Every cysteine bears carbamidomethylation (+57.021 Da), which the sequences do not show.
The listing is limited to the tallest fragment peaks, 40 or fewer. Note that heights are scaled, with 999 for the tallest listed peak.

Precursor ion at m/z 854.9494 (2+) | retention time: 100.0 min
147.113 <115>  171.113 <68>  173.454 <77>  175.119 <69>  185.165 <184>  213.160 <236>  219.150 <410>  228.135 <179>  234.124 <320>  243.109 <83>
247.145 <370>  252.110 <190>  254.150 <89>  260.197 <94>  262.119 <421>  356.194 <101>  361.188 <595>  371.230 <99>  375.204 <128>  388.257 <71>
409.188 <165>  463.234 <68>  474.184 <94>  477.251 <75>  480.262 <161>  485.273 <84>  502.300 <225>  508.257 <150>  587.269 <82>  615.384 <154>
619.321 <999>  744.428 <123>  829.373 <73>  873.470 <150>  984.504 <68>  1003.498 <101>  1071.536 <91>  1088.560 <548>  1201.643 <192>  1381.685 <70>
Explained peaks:
147.113 y1
260.197 y2
388.257 y3
502.300 y4
615.384 y5
744.428 y6
873.470 y7
1088.560 y9
1201.643 y10
247.145 b2
361.188 b3
508.257 b4
371.230 y3-NH3
485.273 y4-NH3
984.504 y8-NH3
1071.536 y9-NH3
219.150 a2
480.262 a4
228.135 internal LN
234.124 internal FN-CO
243.109 internal NQ
262.119 internal FN
356.194 internal LNQ
375.204 internal NFI
409.188 internal FNF
474.184 internal SQEE
Suggested sequence: VFNFISQEELNQIK
Assignment confidence: 99%
Formula: C78H121N19O24
Mass error: +0.6 ppm
Bonds covered: 11 of 13
Organism: Fusobacterium nucleatum

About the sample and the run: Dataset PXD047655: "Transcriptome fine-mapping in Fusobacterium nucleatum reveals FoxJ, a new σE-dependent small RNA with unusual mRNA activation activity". The sample was sourced from Fusobacterium nucleatum subsp. nucleatum ATCC 23726. Sample details: strain: ATCC 23726; material: cells; genome: NZ_CP028109.1. Proteolytic enzyme: trypsin. Spectra were acquired by HCD fragmentation; the instrument was Orbitrap Fusion.